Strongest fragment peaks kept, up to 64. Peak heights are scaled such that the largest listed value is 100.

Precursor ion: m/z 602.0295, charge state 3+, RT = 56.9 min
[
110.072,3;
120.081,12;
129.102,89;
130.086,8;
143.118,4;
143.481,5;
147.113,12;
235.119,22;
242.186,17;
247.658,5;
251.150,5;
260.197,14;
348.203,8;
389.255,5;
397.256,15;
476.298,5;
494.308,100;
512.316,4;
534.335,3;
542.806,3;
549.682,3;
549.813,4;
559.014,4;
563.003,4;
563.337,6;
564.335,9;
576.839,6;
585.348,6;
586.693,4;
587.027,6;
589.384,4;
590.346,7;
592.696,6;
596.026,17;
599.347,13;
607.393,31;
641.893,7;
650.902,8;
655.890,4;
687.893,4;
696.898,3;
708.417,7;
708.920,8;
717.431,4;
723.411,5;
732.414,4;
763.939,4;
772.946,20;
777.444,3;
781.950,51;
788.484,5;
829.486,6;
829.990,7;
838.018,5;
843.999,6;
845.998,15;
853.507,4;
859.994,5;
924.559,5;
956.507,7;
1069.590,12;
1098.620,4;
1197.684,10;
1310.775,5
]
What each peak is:
mz,ion
147.113,y1 +K
260.197,y2 +L
607.393,y5 +PHI
542.806,b10++
1197.684,b11 +L
599.347,b11++
772.946,b14++ +PHI
829.486,b15++ +L
129.102,y1-H2O
130.086,y1-NH3
242.186,y2-H2O
590.346,b11-H2O++
763.939,b14-H2O++
596.026,precursor-H2O+++
348.203,int. LPH
110.072,imm H
829.990,b15++ M+1
Shortlist:
  SGDK[Carbamidomethyl]VLILSNLPHILK 15%
  [Carbamidomethyl]-SGDKVLILSNLPHILK 10%
  SGD[Carbamidomethyl]KVLILSNLPHILK 5%
  something unlisted 70%
Observed mass: 1803.067 Da

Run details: Protease used: trypsin. Acquisition was done on Orbitrap Ascend.